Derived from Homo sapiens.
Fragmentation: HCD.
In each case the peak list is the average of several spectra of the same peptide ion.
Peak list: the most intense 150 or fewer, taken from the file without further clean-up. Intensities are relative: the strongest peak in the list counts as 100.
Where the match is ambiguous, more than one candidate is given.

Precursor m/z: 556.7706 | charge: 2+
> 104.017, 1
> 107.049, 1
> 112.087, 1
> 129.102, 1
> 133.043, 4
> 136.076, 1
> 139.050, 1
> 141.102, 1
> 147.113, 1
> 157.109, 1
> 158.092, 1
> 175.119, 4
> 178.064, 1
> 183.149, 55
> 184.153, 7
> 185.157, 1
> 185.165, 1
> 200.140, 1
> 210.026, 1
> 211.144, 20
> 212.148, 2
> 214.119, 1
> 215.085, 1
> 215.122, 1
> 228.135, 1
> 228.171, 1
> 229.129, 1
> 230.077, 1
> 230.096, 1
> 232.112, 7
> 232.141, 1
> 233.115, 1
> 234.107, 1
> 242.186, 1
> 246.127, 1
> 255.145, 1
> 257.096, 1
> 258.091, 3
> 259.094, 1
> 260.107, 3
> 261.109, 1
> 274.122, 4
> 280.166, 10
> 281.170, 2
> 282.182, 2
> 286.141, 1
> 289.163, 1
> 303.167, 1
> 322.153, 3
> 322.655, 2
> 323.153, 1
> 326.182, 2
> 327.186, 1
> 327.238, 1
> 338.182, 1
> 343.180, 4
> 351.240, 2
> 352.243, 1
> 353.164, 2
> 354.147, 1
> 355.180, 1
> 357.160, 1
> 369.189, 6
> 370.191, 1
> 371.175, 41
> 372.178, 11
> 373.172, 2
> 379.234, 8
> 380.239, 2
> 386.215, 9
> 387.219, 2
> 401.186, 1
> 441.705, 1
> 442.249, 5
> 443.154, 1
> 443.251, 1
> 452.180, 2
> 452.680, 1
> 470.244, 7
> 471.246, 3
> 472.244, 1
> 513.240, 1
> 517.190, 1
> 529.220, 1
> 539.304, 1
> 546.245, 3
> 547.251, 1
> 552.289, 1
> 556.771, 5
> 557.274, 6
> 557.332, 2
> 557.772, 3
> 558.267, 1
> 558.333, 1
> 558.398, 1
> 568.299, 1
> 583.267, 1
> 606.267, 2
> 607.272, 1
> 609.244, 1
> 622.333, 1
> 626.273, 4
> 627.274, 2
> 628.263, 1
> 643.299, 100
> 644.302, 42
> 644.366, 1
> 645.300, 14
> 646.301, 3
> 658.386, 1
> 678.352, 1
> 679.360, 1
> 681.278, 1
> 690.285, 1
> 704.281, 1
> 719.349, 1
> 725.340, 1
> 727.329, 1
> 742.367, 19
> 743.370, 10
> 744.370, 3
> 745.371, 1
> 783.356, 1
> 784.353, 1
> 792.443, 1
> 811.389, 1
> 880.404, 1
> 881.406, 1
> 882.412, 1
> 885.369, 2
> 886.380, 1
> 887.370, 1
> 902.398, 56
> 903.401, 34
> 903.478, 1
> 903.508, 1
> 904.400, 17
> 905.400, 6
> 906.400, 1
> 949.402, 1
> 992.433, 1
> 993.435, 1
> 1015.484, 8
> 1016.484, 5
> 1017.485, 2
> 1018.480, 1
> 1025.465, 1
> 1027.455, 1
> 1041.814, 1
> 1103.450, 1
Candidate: PIC[Carbamidomethyl]VPC[Carbamidomethyl]PGGR
Confidence: almost certain
Mods: carbamidomethylation on C3 and carbamidomethylation on C6
Intensity explained: 89%
Source protein: Keratin, type I cuticular Ha5 (KRT35, Q92764)
Peak assignments:
112.087 → imm R-NH3
133.043 → imm C(cam)
157.109 → y_1-H2O
158.092 → y_1-NH3
175.119 → y_1
183.149 → a_2
184.153 → a_2+i
185.157 → a_2+2i
211.144 → b_2
212.148 → b_2+i
230.096 → int PC[Carbamidomethyl]-CO
232.112 → int C[Carbamidomethyl]V-CO
232.141 → y_2
233.115 → int C[Carbamidomethyl]V-CO+i
246.127 → int IC[Carbamidomethyl]-CO
258.091 → int PC[Carbamidomethyl]
259.094 → int PC[Carbamidomethyl]+i
260.107 → int C[Carbamidomethyl]V
261.109 → int C[Carbamidomethyl]V+i
274.122 → int IC[Carbamidomethyl]
289.163 → y_3
322.153 → y_6^2
322.655 → y_6^2+i
323.153 → y_6^2+2i
343.180 → a_3
353.164 → b_3-H2O
357.160 → int C[Carbamidomethyl]VP
369.189 → y_4-NH3
370.191 → y_4-NH3+i
371.175 → b_3
372.178 → b_3+i
386.215 → y_4
387.219 → y_4+i
442.249 → a_4
443.251 → a_4+i
470.244 → b_4
471.246 → b_4+i
472.244 → b_4+2i
517.190 → int C[Carbamidomethyl]VPC[Carbamidomethyl]
529.220 → y_5-NH3
546.245 → y_5
547.251 → y_5+i
556.771 → precursor^2
557.274 → precursor^2+i
557.772 → precursor^2+2i
558.267 → precursor^2+3i
626.273 → y_6-NH3
627.274 → y_6-NH3+i
643.299 → y_6
644.302 → y_6+i
645.300 → y_6+2i
646.301 → y_6+3i
725.340 → y_7-NH3
727.329 → b_6
742.367 → y_7
743.370 → y_7+i
744.370 → y_7+2i
745.371 → y_7+3i
881.406 → b_8
882.412 → b_8+i
885.369 → y_8-NH3
886.380 → y_8-NH3+i
887.370 → y_8-NH3+2i
902.398 → y_8
903.401 → y_8+i
904.400 → y_8+2i
905.400 → y_8+3i
1015.484 → y_9
1016.484 → y_9+i
1017.485 → y_9+2i
1018.480 → y_9+3i